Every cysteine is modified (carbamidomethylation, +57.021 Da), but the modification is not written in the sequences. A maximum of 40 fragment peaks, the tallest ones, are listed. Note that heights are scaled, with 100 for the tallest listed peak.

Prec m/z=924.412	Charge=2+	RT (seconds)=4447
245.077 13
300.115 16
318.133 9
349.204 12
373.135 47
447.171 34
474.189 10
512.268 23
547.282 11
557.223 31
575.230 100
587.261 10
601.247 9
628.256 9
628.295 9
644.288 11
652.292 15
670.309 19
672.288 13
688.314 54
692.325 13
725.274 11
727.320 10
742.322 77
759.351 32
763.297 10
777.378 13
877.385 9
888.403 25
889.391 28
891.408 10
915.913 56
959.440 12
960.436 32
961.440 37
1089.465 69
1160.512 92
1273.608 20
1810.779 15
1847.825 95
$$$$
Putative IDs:
1. TTDEQIAEAFDDYTTK (prob. 0.99)
Molecular formula: C79H118N18O33
Theoretical neutral mass: 1846.8109 Da
Share of listed intensity explained: 85%
Bond coverage: 10 of 15
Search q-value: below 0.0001
Taxon: Schizosaccharomyces pombe
Observed mass: 1846.809 Da
Assigned peaks: b5 (575.23), parent (1847.83), y10 (1160.51), y6 (742.32), y9 (1089.47), parent-NH3²⁺ (915.91), b6 (688.31), internal DEQ (373.14), y8+i (961.44), b4 (447.17), b7 (759.35), y8 (960.44), b5-H2O (557.22), y7 (889.39), b8 (888.40), y4 (512.27), y11 (1273.61), b6-H2O (670.31), b3-H2O (300.12), internal DE (245.08), y12-H2O²⁺ (692.33), b9 (959.44), y3 (349.20), b3 (318.13), y11-H2O²⁺ (628.30)

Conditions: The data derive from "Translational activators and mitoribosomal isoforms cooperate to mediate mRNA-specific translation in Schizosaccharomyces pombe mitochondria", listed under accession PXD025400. The origin of the sample is Schizosaccharomyces pombe 927. Sample conditions: material: mitochondria; extract: anti-cMyc immunoprecipitate. Digestion: trypsin. The peptides were measured on timsTOF Pro.